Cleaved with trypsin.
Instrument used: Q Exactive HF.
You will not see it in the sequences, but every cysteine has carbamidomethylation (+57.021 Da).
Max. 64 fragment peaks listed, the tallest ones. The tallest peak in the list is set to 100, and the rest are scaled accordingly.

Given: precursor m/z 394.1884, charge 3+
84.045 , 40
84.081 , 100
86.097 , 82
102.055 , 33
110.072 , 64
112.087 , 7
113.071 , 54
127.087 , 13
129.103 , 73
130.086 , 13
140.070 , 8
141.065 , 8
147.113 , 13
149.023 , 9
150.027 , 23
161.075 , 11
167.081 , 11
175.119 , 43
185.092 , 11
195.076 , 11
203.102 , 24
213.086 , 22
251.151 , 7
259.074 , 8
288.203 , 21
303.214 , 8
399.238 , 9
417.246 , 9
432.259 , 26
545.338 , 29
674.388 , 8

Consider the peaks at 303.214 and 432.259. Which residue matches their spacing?
It works out to 129.045, which fits glutamate (E) (residue mass 129.043).

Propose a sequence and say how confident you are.
TEM[+15.9949]EELERK
Confidence: firm, 99%

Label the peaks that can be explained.
imm(E-H2O) = 84.045, imm(K-NH3) = 84.081, imm(L/I) = 86.097, imm(E) = 102.055, imm(R-NH3) = 112.087, y1-H2O = 129.103, y1-NH3 = 130.086, y1 = 147.113, a2 = 203.102, b2-H2O = 213.086, y2 = 303.214, LER internal = 399.238, y3 = 432.259, y4 = 545.338, y5 = 674.388

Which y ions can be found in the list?
y1, y2, y3, y4 and y5.

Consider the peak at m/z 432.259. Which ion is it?
It is y3 at m/z 432.259: the last 3 residues (ERK), charge 1+.